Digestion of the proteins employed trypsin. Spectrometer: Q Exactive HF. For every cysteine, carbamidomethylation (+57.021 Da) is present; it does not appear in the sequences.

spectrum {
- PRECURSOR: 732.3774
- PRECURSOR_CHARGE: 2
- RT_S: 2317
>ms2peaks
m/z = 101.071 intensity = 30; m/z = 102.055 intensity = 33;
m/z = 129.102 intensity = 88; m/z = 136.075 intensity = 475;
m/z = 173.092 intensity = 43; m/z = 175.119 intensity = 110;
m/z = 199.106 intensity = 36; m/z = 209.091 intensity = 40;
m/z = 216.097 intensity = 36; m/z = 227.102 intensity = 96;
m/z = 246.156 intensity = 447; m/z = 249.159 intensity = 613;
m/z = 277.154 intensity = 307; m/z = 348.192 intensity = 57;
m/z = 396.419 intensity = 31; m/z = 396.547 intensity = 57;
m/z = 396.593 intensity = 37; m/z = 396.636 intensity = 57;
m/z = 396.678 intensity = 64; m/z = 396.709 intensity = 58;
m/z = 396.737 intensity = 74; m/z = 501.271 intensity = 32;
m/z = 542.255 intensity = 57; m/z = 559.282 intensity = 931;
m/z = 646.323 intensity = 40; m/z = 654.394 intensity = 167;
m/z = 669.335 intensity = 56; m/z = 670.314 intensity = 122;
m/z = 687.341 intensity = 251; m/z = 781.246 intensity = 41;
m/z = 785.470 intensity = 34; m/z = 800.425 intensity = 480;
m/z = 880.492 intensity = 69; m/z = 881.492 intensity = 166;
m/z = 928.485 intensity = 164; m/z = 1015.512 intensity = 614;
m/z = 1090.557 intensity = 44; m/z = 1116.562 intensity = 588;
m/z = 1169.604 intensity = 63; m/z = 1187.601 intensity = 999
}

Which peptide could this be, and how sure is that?
YLATSQLQPTDAR [0.99]

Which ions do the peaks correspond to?
y11 1187.601; y5 559.282; y9 1015.512; a2 249.159; y10 1116.562; y7 800.425; immonium Y 136.075; y2 246.156; b2 277.154; y6 687.341; y8 928.485; y6-NH3 670.314; y1 175.119; y5-NH3 542.255; b3 348.192; y6-H2O 669.335; internal AT 173.092; b6-H2O 646.323; internal PT 199.106; internal SQ 216.097; immonium Q 101.071

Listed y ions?
y1, y2, y5, y6, y7, y8, y9, y10 and y11.